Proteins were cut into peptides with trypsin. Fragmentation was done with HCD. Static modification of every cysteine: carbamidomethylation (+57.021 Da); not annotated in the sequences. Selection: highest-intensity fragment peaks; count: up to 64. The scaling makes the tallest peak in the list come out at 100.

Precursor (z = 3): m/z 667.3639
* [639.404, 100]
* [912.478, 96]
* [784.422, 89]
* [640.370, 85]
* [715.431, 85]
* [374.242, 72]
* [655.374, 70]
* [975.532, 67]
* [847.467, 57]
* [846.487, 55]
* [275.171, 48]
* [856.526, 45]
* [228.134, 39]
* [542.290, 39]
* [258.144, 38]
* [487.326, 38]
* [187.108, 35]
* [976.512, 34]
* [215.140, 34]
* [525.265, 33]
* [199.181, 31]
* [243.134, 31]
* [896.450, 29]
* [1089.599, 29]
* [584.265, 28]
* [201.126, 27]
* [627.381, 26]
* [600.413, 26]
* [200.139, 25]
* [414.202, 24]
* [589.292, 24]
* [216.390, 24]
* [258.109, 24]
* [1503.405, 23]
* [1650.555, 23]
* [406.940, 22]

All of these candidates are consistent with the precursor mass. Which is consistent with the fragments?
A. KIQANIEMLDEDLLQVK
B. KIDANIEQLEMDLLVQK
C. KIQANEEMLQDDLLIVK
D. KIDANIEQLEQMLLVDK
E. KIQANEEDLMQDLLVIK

B, which is KIDANIEQLEMDLLVQK. Ion types: b and y; matched: 4 for A, 11 for B, 0 for C, 6 for D and 0 for E.

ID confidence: 99%
Fragment ions: 200.139 internal NI-CO | 215.140 internal IE-CO | 228.134 internal NI | 243.134 internal IE | 258.109 internal EQ | 258.144 y2-NH3 | 275.171 y2 | 374.242 y3 | 414.202 internal IDAN | 487.326 y4 | 525.265 b5-NH3 | 542.290 b5 | 600.413 y5 | 627.381 a6 | 655.374 b6 | 715.431 y6 | 784.422 b7 | 846.487 y7 | 912.478 b8 | 975.532 y8